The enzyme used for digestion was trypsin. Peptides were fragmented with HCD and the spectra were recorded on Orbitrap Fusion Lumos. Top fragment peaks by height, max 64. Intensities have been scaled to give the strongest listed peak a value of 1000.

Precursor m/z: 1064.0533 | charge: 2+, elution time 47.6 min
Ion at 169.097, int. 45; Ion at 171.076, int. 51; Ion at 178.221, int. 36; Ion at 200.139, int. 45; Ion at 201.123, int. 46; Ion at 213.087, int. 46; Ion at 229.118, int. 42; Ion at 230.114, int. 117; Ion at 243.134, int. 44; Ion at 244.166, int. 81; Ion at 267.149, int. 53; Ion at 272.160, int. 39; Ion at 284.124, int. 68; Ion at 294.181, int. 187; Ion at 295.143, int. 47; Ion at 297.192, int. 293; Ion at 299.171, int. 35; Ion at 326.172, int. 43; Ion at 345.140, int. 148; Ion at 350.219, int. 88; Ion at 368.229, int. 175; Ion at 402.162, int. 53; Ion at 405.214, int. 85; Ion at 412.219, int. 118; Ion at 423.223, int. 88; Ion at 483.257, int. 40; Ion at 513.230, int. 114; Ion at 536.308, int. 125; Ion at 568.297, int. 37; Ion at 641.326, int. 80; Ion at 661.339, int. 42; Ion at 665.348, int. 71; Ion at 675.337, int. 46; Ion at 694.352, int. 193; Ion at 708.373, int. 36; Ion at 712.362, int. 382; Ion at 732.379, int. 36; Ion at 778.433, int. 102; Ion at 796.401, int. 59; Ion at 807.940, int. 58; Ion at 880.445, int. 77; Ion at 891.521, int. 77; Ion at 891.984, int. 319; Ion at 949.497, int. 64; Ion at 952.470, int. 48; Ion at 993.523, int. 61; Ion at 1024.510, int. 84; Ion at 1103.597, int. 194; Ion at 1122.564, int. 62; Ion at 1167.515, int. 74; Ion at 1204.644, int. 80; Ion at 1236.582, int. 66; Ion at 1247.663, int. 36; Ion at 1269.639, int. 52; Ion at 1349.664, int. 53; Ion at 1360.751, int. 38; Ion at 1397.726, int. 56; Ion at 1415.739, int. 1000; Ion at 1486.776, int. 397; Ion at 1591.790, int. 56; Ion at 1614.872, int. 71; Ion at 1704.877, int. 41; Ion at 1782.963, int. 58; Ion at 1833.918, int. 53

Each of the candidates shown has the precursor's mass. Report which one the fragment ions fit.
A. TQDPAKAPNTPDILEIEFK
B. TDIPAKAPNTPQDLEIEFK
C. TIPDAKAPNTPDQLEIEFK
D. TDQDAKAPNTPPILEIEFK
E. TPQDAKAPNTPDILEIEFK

Candidate A, TQDPAKAPNTPDILEIEFK. Number of matched b and y ions: 29 for A, 11 for B, 11 for C, 16 for D and 24 for E.

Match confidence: very high, 99%
Peak annotations:
  294.181 y2
  423.223 y3
  536.308 y4
  665.348 y5
  778.433 y6
  891.521 y7
  1103.597 y9
  1204.644 y10
  1415.739 y12
  708.373 y12²⁺
  1486.776 y13
  1614.872 y14
  807.940 y14²⁺
  1782.963 y16
  891.984 y16²⁺
  949.497 y17²⁺
  230.114 b2
  345.140 b3
  513.230 b5
  641.326 b6
  712.362 b7
  1024.510 b10
  1236.582 b12
  1349.664 b13
  675.337 b13²⁺
  1591.790 b15
  796.401 b15²⁺
  1704.877 b16
  1833.918 b17
  405.214 y3-H2O
  1397.726 y12-H2O
  213.087 b2-NH3
  694.352 b7-H2O
  169.097 internal-PA
  200.139 internal-AK
  201.123 internal-DI-CO
  229.118 internal-DI
  243.134 internal-LE
  284.124 internal-DPA
  297.192 internal-PAK
  326.172 internal-PDI
  368.229 internal-PAKA
  412.219 internal-DPAK
  568.297 internal-PDILE